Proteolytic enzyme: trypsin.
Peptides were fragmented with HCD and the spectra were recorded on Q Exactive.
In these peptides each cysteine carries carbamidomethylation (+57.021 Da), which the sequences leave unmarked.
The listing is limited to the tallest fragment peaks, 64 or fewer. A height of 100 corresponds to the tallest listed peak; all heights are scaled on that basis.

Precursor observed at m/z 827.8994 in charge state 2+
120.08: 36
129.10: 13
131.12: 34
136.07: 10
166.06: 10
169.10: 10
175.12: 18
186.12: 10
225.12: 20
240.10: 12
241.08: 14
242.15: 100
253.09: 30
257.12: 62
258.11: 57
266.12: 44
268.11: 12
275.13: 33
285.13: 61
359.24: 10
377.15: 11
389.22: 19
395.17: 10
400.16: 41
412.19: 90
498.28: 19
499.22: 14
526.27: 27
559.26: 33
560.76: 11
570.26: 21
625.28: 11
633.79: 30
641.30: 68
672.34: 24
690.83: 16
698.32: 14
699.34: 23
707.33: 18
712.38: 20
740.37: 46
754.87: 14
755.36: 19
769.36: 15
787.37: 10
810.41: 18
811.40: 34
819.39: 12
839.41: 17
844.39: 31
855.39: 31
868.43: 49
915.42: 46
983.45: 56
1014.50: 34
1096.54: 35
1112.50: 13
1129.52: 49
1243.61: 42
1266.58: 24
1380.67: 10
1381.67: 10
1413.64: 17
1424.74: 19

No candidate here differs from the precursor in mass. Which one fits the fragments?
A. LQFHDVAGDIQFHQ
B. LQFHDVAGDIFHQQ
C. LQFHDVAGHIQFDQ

Option: B; peptide: LQFHDVAGDIFHQQ. b and y ions that find a matching peak: 21 for A, 26 for B and 17 for C.

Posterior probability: 99%
Peak annotations:
275.13 → y2
412.19 → y3
559.26 → y4
672.34 → y5
787.37 → y6
844.39 → y7
915.42 → y8
1014.50 → y9
1129.52 → y10
1266.58 → y11
633.79 → y11(2+)
1413.64 → y12
707.33 → y12(2+)
242.15 → b2
389.22 → b3
526.27 → b4
641.30 → b5
740.37 → b6
811.40 → b7
868.43 → b8
983.45 → b9
1096.54 → b10
1243.61 → b11
1380.67 → b12
690.83 → b12(2+)
754.87 → b13(2+)
258.11 → y2-NH3
395.17 → y3-NH3
769.36 → y6-H2O
1112.50 → y10-NH3
625.28 → y11-NH3(2+)
698.32 → y12-H2O(2+)
225.12 → b2-NH3
498.28 → a4
712.38 → a6
819.39 → prec-NH3(2+)
253.09 → internal HD
266.12 → internal HQ
285.13 → internal FH
400.16 → internal FHD
499.22 → internal FHDV
120.08 → Imm-F
755.36 → b13(2+) M+1
1381.67 → b12 M+1